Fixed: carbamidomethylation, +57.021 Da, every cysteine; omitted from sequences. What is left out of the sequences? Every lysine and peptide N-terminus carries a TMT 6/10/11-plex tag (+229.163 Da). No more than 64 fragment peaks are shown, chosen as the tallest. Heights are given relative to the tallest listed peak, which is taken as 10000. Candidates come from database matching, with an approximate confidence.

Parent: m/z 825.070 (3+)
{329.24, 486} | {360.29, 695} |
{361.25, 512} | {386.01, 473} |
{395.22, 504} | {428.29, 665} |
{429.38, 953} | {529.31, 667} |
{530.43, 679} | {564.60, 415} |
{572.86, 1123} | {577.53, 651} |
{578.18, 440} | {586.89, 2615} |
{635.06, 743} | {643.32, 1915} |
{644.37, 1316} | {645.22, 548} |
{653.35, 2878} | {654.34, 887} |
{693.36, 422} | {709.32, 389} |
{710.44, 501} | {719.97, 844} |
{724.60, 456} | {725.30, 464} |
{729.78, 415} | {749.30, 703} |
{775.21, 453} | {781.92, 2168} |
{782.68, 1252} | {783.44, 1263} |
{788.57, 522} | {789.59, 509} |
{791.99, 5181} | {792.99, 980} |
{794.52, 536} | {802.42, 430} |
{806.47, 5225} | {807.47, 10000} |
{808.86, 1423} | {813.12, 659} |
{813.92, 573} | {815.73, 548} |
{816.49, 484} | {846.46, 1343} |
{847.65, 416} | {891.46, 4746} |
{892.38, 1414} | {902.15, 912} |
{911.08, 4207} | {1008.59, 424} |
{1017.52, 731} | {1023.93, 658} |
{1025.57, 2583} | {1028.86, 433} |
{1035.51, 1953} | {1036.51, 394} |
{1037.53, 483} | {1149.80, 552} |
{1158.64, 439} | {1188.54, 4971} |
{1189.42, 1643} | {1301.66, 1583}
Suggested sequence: SSLCVN[+0.9840]GSHIYNEEPQGPVR, probability 0.98
Monoisotopic mass: 2472.1906 Da
Matched intensity: 51%
Cleavages seen: 8 of 19
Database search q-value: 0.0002
From protein: Rab11 family-interacting protein 5 (RAB11FIP5, Q9BXF6)
Order taken from the database: S1-N6, G7-H9, P15-Q16, G17-R20
Fragment matches:
428.29: y4
586.89: b9 2+
643.32: b10 2+
653.35: y6
654.34: y6 isotope
719.97: y12 2+ or y19 3+
781.92: b12 2+
791.99: y14 2+
846.46: b13 2+
891.46: b6
892.38: b6 isotope
902.15: b14-H2O 2+
911.08: b14 2+
1017.52: b8-H2O
1025.57: y9
1035.51: b8 or y18 2+
1188.54: y10
1189.42: y10 isotope
1301.66: y11

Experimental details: The biological source of the sample is Homo sapiens. Peptides were generated by digestion with trypsin. Spectra from Orbitrap Fusion, fragmentation method CID. Fragment tolerance: 0.5 m/z.